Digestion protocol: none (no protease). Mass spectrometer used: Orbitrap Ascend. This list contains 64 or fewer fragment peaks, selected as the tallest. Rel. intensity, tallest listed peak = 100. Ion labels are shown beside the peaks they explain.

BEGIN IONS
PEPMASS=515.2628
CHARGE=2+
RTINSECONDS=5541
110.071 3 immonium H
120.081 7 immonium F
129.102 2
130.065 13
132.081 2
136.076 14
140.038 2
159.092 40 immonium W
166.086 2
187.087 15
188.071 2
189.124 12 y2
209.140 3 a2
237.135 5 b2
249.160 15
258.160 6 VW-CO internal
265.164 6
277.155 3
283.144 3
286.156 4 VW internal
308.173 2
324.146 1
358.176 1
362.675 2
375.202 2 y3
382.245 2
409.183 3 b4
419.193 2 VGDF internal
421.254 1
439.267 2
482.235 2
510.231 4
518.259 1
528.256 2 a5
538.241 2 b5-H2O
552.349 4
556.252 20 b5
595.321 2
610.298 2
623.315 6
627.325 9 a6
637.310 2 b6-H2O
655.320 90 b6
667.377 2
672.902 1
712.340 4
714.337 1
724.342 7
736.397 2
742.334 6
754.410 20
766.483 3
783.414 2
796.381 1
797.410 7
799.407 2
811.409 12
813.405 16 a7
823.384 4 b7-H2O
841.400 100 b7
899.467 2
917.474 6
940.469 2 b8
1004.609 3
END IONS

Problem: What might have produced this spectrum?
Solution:
* HVGDFVWVA, 99%

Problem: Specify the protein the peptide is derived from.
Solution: Structure-specific endonuclease subunit MUS81 (MUS81, Q96NY9), residues 304 to 312.